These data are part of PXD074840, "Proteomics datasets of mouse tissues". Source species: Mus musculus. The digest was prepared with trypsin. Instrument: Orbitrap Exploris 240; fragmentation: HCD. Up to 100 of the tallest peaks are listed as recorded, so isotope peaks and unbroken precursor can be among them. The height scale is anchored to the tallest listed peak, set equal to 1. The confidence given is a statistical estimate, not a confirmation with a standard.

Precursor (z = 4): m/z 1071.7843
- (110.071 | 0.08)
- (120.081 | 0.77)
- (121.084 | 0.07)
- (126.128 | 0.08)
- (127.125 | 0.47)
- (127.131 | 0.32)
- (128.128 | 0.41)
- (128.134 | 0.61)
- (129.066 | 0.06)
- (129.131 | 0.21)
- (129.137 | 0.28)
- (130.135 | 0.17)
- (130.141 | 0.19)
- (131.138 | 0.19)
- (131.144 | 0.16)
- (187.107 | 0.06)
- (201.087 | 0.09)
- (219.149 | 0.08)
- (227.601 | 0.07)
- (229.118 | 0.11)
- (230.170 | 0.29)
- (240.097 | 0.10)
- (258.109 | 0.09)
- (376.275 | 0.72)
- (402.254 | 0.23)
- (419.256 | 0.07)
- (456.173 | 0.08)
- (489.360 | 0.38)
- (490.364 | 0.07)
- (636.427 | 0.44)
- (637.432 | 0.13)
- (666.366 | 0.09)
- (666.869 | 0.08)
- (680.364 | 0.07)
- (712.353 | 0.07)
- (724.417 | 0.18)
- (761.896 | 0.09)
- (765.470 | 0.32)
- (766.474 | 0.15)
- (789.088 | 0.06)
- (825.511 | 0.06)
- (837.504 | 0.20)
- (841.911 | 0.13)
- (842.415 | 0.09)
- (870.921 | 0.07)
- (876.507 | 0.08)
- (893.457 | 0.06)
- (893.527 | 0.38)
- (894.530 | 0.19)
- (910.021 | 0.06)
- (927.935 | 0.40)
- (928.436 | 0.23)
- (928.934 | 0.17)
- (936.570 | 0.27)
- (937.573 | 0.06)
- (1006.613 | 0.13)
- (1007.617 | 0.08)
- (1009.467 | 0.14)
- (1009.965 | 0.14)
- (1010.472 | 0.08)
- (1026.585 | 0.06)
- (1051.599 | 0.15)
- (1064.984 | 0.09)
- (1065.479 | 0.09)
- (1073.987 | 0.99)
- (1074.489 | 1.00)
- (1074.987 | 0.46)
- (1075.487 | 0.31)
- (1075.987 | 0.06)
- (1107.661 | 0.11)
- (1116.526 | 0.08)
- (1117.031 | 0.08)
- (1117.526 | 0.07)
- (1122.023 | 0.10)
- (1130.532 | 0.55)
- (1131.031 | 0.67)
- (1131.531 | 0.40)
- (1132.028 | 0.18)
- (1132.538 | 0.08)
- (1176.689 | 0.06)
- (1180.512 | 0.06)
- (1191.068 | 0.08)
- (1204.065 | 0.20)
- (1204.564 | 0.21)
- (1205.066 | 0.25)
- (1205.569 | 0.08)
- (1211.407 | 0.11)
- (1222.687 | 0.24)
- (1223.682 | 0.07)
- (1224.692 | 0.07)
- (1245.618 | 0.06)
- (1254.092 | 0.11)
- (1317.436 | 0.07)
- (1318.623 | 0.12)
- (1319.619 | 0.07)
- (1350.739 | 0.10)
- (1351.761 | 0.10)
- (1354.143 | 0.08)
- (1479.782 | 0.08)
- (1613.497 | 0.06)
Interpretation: (+229.16)-ATPPQIVN(+0.98)GNHYC(+57.02)GDYELFVEAVEQDTLQEFLK(+229.16) 98%
Modifications: a TMT 6/10/11-plex tag on the N-terminus, deamidation on N8, carbamidomethylation on C13 and a TMT 6/10/11-plex tag on K33
Elemental formula: C187[13C]8H293N43[15N]2O61S
Calculated mass: 4283.1138 Da
Precursor error: -1.3 ppm
Backbone bonds with an ion: 23 of 32
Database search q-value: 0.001
Protein: SH3 domain-binding glutamic acid-rich-like protein 3 (Sh3bgrl3, Q91VW3)
Species: Mus musculus
Annotated peaks:
110.07 → imm. H
120.08 → imm. F
121.08 → imm. F iso1
126.13 → reporter ion
127.13 → reporter ion
127.13 → reporter ion
128.13 → reporter ion
128.13 → reporter ion
129.13 → reporter ion
129.14 → reporter ion
130.14 → reporter ion
130.14 → reporter ion
131.14 → reporter ion
131.14 → reporter ion
201.09 → int(EA)
229.12 → int(VE)
230.17 → cleaved tag
240.10 → int(EQ-H2O)
258.11 → int(EQ)
376.28 → y1
402.25 → b2
489.36 → y2
490.36 → y2 iso1
636.43 → y3
637.43 → y3 iso1
680.36 → b11++
724.42 → b5
761.90 → b12++
765.47 → y4
766.47 → y4 iso1
837.50 → b6
841.91 → b13++
842.42 → b13++ iso1
876.51 → y5-NH3
893.53 → y5
894.53 → y5 iso1
927.94 → b15++
928.44 → b15++ iso1
928.93 → b15++ iso2
936.57 → b7
937.57 → b7 iso1
1006.61 → y6
1007.62 → y6 iso1
1009.47 → b16++
1009.97 → b16++ iso1
1010.47 → b16++ iso2
1051.60 → b8
1064.98 → b17-H2O++
1065.48 → b17-H2O++ iso1
1073.99 → b17++
1074.49 → b17++ iso1
1074.99 → b17++ iso2
1075.49 → b17++ iso3
1107.66 → y7
1122.02 → b18-NH3++
1130.53 → b18++
1131.03 → b18++ iso1
1131.53 → b18++ iso2
1132.03 → b18++ iso3
1204.07 → b19++
1204.56 → b19++ iso1
1205.07 → b19++ iso2
1205.57 → b19++ iso3
1222.69 → y8
1223.68 → y8 iso1
1224.69 → y8 iso2
1350.74 → y9
1479.78 → y10